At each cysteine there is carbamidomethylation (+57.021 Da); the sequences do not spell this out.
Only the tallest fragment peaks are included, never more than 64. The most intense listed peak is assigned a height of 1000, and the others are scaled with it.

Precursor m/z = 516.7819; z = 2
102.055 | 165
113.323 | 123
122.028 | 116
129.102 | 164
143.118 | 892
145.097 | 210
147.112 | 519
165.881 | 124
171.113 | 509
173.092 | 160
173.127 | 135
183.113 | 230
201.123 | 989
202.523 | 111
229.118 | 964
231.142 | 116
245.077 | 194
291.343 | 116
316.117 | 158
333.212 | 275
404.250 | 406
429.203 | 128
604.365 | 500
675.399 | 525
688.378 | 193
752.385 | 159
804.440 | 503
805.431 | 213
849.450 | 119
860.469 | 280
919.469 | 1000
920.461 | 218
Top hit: LDEASLASVK
Confidence in the match: almost certain
Modified residues: none
Mass error: -0.6 ppm
Explained intensity: 60%
Bond coverage: 7 of 9
From protein: Polyisoprenyl-teichoic acid--peptidoglycan teichoic acid transferase TagU (tagU, A0AAP7N775)
Protein positions: 288-297
Organism: Bacillus amyloliquefaciens
Residues whose order the peaks leave open: S5-L6, S8-V9
Ions assigned:
ion	m/z
imm. E	102.055
y1-H2O	129.102
y1	147.112
a2	201.123
b2	229.118
int DE	245.077
y3	333.212
y4	404.250
b4	429.203
y6	604.365
y7	675.399
y8	804.440
y9	919.469

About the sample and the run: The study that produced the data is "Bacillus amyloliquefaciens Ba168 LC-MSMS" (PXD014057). The biological material was derived from Bacillus amyloliquefaciens. Experimental condition: strain: Ba168 (CGMCC 6462); material: culture supernatant proteins; medium: inorganic nitrogen medium (glucose, ammonium sulfate); time: 72 h; extract: ammonium sulfate precipitate, tryptic digest. The sample was digested using trypsin. Note that the instrument was Q Exactive.